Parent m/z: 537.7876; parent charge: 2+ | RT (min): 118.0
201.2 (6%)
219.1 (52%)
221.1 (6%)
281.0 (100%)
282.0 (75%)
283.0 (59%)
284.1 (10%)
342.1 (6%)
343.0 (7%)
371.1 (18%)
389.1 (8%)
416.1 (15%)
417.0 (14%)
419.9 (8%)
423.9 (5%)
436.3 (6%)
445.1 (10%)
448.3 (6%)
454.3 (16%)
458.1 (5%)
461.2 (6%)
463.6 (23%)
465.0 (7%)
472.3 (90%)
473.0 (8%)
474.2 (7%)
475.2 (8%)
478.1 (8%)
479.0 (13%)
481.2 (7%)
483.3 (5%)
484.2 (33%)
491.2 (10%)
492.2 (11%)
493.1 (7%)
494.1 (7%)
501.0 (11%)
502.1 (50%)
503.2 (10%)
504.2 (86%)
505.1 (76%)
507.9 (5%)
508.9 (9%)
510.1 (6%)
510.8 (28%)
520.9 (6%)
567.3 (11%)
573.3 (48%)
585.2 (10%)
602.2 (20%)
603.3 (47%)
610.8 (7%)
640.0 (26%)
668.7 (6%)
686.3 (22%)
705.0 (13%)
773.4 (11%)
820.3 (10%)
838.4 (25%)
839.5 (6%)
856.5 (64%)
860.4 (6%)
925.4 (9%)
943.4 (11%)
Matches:
1. [Acetyl]-ATSSLTPGVSL, probability 99%
Elemental formula: C46H79N11O18
Explained intensity: 40%
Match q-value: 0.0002
Protein: Small ribosomal subunit protein uS7A (rps5, O14277)
Protein positions: 2-12
Organism: Schizosaccharomyces pombe
Neutral mass: 1073.561 Da
Residues whose order the peaks leave open: A1-T2, P7-V9
Marked peaks:
m/z 201.2: y2-H2O
m/z 219.1: y2
m/z 371.1: b4-H2O
m/z 389.1: b4
m/z 454.3: y5-H2O
m/z 472.3: y5
m/z 484.2: b5-H2O
m/z 502.1: b5
m/z 503.2: b5 isotope
m/z 573.3: y6
m/z 603.3: b6
m/z 686.3: y7
m/z 773.4: y8
m/z 838.4: b9-H2O
m/z 839.5: b9-H2O isotope
m/z 856.5: b9
m/z 860.4: y9
m/z 925.4: b10-H2O
m/z 943.4: b10

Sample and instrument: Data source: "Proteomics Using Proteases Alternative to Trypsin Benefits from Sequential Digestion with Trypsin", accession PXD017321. Organism of origin: Schizosaccharomyces pombe OY26. Experimental condition: strain: oy26; material: whole cell lysate; extract: in-gel digest with AspN. For digestion, Asp-N was used. Spectra were acquired by CID fragmentation; the instrument was LTQ Orbitrap Elite. Fragments were measured at unit resolution, so match them within 0.5 m/z.